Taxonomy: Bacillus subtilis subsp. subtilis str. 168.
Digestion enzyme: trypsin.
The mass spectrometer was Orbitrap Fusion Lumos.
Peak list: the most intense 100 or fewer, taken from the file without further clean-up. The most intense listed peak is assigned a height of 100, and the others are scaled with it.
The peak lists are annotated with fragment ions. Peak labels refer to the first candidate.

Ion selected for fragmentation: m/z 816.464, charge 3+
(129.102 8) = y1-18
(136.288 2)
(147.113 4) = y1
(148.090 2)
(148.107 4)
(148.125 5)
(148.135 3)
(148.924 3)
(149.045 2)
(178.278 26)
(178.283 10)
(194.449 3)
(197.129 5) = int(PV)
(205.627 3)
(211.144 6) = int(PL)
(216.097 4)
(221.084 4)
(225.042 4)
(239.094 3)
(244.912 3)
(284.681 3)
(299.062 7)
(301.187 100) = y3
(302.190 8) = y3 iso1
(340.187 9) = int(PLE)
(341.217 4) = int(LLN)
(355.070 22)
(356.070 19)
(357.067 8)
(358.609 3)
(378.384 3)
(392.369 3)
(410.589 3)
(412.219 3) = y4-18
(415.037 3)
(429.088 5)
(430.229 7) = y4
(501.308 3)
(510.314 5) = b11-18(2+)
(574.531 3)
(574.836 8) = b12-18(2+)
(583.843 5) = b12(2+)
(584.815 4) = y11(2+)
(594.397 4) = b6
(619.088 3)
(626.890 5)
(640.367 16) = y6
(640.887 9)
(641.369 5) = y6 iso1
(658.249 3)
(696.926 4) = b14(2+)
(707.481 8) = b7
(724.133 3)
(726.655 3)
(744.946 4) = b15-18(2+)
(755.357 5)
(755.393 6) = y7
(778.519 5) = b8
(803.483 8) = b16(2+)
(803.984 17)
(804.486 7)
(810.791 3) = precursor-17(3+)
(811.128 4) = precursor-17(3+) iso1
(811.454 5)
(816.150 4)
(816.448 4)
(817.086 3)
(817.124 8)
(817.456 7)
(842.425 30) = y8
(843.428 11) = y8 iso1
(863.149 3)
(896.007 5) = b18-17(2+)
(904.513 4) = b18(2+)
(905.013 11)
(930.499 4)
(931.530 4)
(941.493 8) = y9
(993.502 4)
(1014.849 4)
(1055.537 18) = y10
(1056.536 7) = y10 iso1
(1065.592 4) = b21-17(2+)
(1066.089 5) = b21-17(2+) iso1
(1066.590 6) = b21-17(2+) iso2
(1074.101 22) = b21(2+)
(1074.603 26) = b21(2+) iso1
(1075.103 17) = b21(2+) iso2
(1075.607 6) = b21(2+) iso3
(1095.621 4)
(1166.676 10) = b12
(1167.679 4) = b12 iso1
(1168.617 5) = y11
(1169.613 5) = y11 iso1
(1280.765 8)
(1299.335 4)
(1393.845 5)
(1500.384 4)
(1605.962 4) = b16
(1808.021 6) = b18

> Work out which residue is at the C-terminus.
Lysine, i.e. K.

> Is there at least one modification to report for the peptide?
No modifications to list.

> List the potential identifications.
KPVVGIIATGTELLNVSDPLEPGK (very strong)

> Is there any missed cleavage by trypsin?
No, none.

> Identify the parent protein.
Molybdopterin molybdenumtransferase (moeA, O31703), residues 185 to 208.

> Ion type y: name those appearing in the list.
y1, y3, y4, y6, y7, y8, y9, y10 and y11.

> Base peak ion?
m/z: 301.187 | Ion: y3 | Description: the last 3 residues (PGK), charge 1+